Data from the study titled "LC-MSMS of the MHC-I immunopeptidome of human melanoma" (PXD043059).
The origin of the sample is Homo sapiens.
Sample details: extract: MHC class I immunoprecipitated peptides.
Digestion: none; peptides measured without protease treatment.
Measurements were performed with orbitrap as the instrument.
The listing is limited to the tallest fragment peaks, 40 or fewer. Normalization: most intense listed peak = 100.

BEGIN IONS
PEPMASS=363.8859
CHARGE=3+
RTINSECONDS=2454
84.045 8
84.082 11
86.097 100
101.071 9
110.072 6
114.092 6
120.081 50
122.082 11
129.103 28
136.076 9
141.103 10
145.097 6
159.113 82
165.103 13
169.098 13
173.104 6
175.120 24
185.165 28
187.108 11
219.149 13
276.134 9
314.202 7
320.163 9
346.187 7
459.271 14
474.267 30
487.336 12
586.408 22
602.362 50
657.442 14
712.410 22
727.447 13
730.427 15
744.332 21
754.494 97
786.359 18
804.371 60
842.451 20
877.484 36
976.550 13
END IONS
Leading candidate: IVFQKAVER, probability 0.99
Calculated monoisotopic mass: 1088.6342 Da
Precursor error: +1.5 ppm
Share of listed intensity explained: 42%
Cleavages seen: 6 of 8
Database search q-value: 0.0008
From protein: Dynein axonemal heavy chain 9 (DNAH9, Q9NYC9)
Species: Homo sapiens
Order not fixed by the main ion series: A6-E8
Marked peaks: 84.045 = imm E-H2O, 84.082 = imm K-NH3, 86.097 = imm L/I, 101.071 = imm Q, 120.081 = imm F, 175.120 = y1, 185.165 = a2, 474.267 = y4, 602.362 = y5, 712.410 = y6-H2O, 730.427 = y6, 877.484 = y7, 976.550 = y8